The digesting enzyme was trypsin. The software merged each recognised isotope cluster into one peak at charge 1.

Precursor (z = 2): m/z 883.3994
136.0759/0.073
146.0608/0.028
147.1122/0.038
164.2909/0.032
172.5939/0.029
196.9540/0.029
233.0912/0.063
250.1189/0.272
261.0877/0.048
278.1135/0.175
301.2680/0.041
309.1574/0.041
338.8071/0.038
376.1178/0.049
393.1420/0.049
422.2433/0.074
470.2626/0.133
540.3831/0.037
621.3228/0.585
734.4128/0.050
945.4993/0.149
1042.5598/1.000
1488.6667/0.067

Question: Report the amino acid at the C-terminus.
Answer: That is lysine (K).

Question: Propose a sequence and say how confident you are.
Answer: NYDSDEPPNLPETFK [99%]

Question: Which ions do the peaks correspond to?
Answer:
136.0759 imm(Y)
147.1122 y1+
250.1189 a2+
261.0877 b2-NH3+
278.1135 b2+
309.1574 int(PPN)
376.1178 b3-NH3+
393.1420 b3+
621.3228 y5+
734.4128 y6+
945.4993 y8+
1042.5598 y9+
1488.6667 y13+

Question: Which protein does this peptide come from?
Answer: Activating signal cointegrator 1 complex subunit 2 isoform X1 (LOC113503989, A0A7E5WMJ3, Trichoplusia ni), residues 224 to 238.

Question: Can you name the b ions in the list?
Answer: b2 and b3.

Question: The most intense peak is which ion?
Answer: What appears at m/z 1042.5598 is y9+, namely the last 9 residues (PPNLPETFK), charge 1+.